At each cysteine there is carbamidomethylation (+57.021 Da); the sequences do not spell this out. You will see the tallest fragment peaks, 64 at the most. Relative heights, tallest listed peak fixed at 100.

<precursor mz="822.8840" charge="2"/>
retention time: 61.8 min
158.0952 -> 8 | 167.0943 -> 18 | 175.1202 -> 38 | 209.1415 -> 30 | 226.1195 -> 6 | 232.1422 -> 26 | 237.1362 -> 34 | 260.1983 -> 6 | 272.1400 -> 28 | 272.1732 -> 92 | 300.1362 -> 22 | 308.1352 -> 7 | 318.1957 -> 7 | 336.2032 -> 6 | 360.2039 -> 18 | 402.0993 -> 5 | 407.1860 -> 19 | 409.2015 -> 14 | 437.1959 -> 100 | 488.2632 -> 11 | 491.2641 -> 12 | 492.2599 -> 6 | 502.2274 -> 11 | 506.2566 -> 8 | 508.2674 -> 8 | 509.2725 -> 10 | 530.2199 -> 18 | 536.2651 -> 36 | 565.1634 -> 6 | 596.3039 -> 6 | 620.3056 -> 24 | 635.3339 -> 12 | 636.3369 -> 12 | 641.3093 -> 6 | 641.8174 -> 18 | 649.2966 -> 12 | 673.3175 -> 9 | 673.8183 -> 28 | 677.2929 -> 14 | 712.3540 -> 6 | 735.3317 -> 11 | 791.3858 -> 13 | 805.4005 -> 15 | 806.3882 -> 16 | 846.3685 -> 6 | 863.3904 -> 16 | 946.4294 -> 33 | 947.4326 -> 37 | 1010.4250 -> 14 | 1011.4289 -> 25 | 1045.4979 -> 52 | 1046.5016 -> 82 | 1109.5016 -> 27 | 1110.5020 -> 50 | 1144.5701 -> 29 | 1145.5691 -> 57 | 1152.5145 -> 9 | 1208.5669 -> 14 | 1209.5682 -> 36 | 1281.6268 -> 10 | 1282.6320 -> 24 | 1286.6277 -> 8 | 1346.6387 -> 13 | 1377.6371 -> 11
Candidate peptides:
1. (+26.02)-SWHVVM(+15.99)QDESTQR | 85%
Mods: an acetaldehyde adduct on the N-terminus and oxidation on M6; Intensity explained: 42%; Backbone bonds with an ion: 9 of 12; Precursor neutral mass: 1643.753 Da; Order taken from the database: S1-W2, S10-Q12
Matched peaks: b3 = 437.20, y9-CH4SO = 1045.50, y1 = 175.12, y8-CH4SO iso1 = 947.43, b4 = 536.27, y8-CH4SO = 946.43, y10-CH4SO = 1144.57, a2 = 272.14, y9 = 1109.50, y5 = 620.31, b2 = 300.14, y7 = 863.39, y8 = 1010.43, y10 = 1208.57, a3 = 409.20, y4 = 491.26, b5 = 635.33, y6 = 735.33, y11-CH4SO = 1281.63, y11^2 = 673.32, a4 = 508.27, y1-NH3 = 158.10, int. HVV = 336.20, y7-NH3 = 846.37

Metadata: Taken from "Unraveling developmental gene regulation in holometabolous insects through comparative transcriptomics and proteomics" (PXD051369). Source organism: Bombyx mori. Experimental condition: material: whole animal; time: egg, freshly laid (white); stage: egg. The protease here was trypsin. Acquisition details: instrument Orbitrap Exploris 480, fragmentation HCD.